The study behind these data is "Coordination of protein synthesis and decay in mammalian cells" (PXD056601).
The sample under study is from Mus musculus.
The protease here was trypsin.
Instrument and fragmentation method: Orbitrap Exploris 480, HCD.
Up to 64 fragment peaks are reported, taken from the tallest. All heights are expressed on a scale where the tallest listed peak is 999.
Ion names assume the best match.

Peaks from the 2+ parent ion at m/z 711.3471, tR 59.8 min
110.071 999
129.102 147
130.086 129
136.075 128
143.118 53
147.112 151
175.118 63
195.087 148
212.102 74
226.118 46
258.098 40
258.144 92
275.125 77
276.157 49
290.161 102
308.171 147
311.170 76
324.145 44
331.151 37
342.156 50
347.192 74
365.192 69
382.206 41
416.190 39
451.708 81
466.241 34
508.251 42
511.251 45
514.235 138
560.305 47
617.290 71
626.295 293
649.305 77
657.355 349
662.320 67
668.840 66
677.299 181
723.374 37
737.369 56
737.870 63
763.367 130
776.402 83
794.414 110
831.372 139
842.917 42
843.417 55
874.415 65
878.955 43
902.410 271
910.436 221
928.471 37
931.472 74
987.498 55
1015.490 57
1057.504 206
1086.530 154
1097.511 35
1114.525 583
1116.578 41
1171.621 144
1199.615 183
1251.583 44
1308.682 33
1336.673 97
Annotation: 110.071 = Imm-H, 143.118 = a2, 175.118 = y1, 195.087 = int(HG), 290.161 = b3-H2O, 308.171 = b3, 342.156 = int(HGF), 365.192 = b4, 617.290 = y11-H2O^2, 626.295 = y11^2, 662.320 = y6, 763.367 = y7, 910.436 = y8, 1057.504 = y9, 1114.525 = y10, 1251.583 = y11
Leading candidate: AVHGFFTSNNATR
Certainty: 99%
Competing matches: -
PTMs: none
Elemental formula: C62H92N20O19
Calculated monoisotopic mass: 1420.6848 Da
Explained intensity: 44%
Protein: 26S proteasome non-ATPase regulatory subunit 3 (Psmd3, P14685)
Position in protein: 112-124
Protein's organism: Mus musculus
Order not shown by the fragments: A1-V2, S8-T12
Another precursor seems to contribute: RDQNYPGAIAIHHPNVAEK [z=3] - 147.112 = y1, 276.157 = y2, 347.192 = y3, 514.235 = b4, 560.305 = y5, 657.355 = y6, 677.299 = b5, 794.414 = y7, 831.372 = b7, 902.410 = b8, 931.472 = y8, 1015.490 = b9, 1086.530 = b10, 1199.615 = b11, 1336.673 = b12